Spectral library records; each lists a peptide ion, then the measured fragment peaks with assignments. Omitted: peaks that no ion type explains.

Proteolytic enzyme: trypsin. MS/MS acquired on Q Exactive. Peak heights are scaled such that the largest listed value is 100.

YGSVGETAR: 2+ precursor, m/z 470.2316
72.0815 [18] (imm. V)
74.0607 [3] (imm. T)
102.0555 [2] (imm. E)
136.0758 [100] (imm. Y)
145.0610 [1] (int. GS)
159.1129 [14] (int. SV-CO)
175.1192 [11] (y1)
187.1082 [2] (int. SV)
193.0975 [11] (a2)
221.0925 [25] (b2)
229.1298 [3] (y2-NH3)
246.1569 [3] (y2)
288.1207 [1] (int. GET)
290.1137 [15] (b3-H2O)
308.1249 [12] (b3)
330.1780 [4] (y3-NH3)
347.2041 [12] (y3)
379.6936 [2] (y8-H2O 2+)
459.2234 [1] (y4-NH3)
476.2473 [7] (y4)
515.2590 [2] (y5-H2O)
516.2452 [3] (y5-NH3)
533.2688 [99] (y5)
632.3365 [29] (y6)
719.3688 [36] (y7)
758.3790 [7] (y8-H2O)
776.3899 [64] (y8)
Assignment confidence: 99%

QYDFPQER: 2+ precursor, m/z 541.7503
84.0450 [7] (imm. E-H2O)
88.0398 [2] (imm. D)
101.0715 [5] (a1)
102.0555 [4] (imm. E)
120.0810 [37] (imm. F)
136.0760 [10] (imm. Y)
158.0929 [2] (y1-NH3)
175.1192 [13] (y1)
226.1190 [5] (int. PQ)
264.1345 [7] (a2)
274.1190 [7] (b2-H2O)
275.1030 [9] (b2-NH3)
304.1618 [4] (y2)
355.1618 [3] (int. PQE)
389.1457 [13] (b3-H2O)
390.1276 [4] (b3-NH3)
415.1933 [3] (y3-NH3)
432.2198 [6] (y3)
512.2473 [10] (y4-NH3)
529.2736 [100] (y4)
536.2150 [5] (b4-H2O)
659.3187 [3] (y5-NH3)
676.3418 [49] (y5)
773.3579 [1] (y6-H2O)
791.3685 [36] (y6)
954.4310 [6] (y7)
Assignment confidence: 99%